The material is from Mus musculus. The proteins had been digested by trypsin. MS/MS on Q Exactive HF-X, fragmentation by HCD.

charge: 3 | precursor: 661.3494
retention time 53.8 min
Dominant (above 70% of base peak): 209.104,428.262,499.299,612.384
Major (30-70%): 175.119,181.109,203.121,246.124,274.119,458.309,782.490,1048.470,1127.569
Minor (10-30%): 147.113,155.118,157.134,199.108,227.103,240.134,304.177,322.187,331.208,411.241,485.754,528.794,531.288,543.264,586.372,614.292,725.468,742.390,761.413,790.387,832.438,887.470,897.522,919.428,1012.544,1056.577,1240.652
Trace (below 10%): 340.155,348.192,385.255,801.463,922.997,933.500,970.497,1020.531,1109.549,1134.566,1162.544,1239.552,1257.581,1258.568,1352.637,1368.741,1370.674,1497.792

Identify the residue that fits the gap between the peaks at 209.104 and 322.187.
The gap is 113.083, which matches leucine or isoleucine (L/I), residue mass 113.084.

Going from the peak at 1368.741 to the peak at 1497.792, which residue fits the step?
The spacing of 129.051 matches glutamate (E), whose residue mass is 129.043.

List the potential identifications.
#1 HAIYEKLDDDGLIAPGVR: 0.99

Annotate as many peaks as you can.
[(175.119, "y1"), (331.208, "y3"), (428.262, "y4"), (499.299, "y5"), (612.384, "y6"), (725.468, "y7"), (782.490, "y8"), (897.522, "y9"), (1012.544, "y10"), (1127.569, "y11"), (1240.652, "y12"), (1368.741, "y13"), (1497.792, "y14"), (887.470, "y16++"), (922.997, "y17++"), (209.104, "b2"), (322.187, "b3"), (614.292, "b5"), (742.390, "b6"), (970.497, "b8"), (485.754, "b8++"), (543.264, "b9++"), (1257.581, "b11"), (304.177, "b3-H2O"), (181.109, "a2"), (348.192, "int. AIY")]

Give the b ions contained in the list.
b2, b3, b5, b6, b8, b9 and b11.